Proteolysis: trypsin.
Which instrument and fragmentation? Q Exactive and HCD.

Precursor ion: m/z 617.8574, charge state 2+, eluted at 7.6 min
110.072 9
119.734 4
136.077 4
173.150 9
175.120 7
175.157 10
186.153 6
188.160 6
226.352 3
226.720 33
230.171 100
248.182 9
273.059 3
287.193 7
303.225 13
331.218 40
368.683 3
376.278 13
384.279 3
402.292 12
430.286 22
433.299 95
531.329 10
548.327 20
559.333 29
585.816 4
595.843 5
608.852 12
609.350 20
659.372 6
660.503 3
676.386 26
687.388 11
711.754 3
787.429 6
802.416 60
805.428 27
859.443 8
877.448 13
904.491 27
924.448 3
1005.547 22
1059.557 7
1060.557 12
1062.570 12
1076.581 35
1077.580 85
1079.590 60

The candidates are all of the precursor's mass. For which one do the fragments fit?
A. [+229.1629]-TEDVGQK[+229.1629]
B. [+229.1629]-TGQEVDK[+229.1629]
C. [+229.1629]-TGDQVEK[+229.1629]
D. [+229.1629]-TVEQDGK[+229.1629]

Choice D ([+229.1629]-TVEQDGK[+229.1629]). Matching b and y ions: 4 for A, 4 for B, 4 for C and 12 for D.

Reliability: 90%
Assignments: {"tag ion": 230.171, "y2": 433.299, "b5": 802.416, "b1": 331.218, "b3": 559.333, "y6": 904.491, "y5": 805.428, "y4": 676.386, "b2": 430.286, "precursor-NH3 2+": 609.350, "y3": 548.327, "y1": 376.278, "a1": 303.225, "precursor-H2O 2+": 608.852, "a2": 402.292, "b4": 687.388, "a3": 531.329, "b6": 859.443, "y5-H2O": 787.429}